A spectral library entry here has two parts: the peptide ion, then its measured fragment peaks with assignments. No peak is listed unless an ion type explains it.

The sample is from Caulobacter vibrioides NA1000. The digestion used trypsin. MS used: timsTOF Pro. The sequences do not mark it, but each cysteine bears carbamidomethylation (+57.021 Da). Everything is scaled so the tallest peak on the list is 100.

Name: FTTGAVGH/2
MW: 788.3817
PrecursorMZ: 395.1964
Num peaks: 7
213.097 45 y2
312.165 22 y3
383.204 41 y4
440.223 29 y5
541.269 100 y6
624.306 16 y7-H2O
642.324 19 y7
How sure: near certain

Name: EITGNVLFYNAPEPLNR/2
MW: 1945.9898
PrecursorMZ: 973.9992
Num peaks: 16
289.165 16 y2
384.225 18 internal-GNVL
499.299 31 y4
515.243 16 b5
586.321 12 a6
597.292 49 b6-NH3
614.317 22 b6
628.339 27 y5
710.364 14 b7-NH3
725.393 100 y6
727.388 18 b7
857.452 16 b8-NH3
1073.532 11 y9
1205.584 10 b11-NH3
1220.595 22 y10
1333.685 25 y11
How sure: near certain

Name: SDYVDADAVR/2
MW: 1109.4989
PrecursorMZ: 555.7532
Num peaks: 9
258.107 2 internal-ADA
345.222 11 y3
366.125 18 b3
460.256 7 y4
531.289 19 y5
628.293 9 y6-H2O
646.312 100 y6
745.384 46 y7
908.450 24 y8
How sure: near certain

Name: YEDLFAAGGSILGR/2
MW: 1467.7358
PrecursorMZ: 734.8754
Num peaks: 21
265.115 9 a2
293.112 6 b2
376.188 6 internal-DLF
408.137 55 b3
458.309 5 y4
493.230 5 a4
521.221 19 b4
602.359 36 y6
640.293 6 a5
653.344 4 y13 2+
659.383 86 y7
668.293 8 b5
730.415 76 y8
739.331 4 b6
801.457 100 y9
810.371 5 b7
867.383 12 b8
948.530 59 y10
1061.621 7 y11
1176.649 9 y12
1468.748 38 prec
How sure: near certain

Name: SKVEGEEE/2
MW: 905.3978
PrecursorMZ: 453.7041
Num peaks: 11
216.130 17 b2
259.091 33 y2-H2O
277.104 19 y2
297.193 31 b3-H2O
315.201 28 b3
444.241 45 b4
445.157 18 y4-H2O
501.261 39 b5
612.300 62 b6-H2O
630.309 100 b6
741.338 40 b7-H2O
How sure: very likely